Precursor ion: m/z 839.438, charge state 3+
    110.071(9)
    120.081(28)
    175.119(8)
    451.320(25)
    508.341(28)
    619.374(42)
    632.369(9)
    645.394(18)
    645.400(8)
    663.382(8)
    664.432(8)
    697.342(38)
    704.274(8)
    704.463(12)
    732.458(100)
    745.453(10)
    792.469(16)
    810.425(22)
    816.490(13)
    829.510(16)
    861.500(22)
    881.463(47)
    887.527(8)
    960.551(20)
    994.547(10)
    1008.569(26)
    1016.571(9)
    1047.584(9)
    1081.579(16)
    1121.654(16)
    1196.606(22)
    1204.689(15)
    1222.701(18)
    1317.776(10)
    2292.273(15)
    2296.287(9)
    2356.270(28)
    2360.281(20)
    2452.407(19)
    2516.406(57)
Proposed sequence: [TMTpro]-SINLPMSC[Carbamidomethyl]LDSIALGFNFGR [firm]
Modifications: a TMTpro tag on the N-terminus and carbamidomethylation on C8 | Chemical formula: C105[13C]7H179N27[15N]2O32S2 | Monoisotopic mass: 2515.2888 Da | Cleavages seen: 12 of 19 | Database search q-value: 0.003 | Protein's organism: Rattus norvegicus | Measured neutral mass: 2515.292 Da | Cleavage: one end was not made by the enzyme | Order taken from the database: S1-N3, C8-L9, G15-G19
Peak labels:
imm(F) 120.081
y1 175.119
b3 619.374
y6 697.342
internal-PMSC[Carbamidomethyl]LD 704.274
a4 704.463
b4 732.458
y7 810.425
b5 829.510
y8 881.463
b6 960.551
y9 994.547
b7 1047.584
y10 1081.579
y11 1196.606

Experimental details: The biological source of the sample is Rattus norvegicus. Proteolytic enzyme: trypsin. The peptides were measured on Q Exactive HF.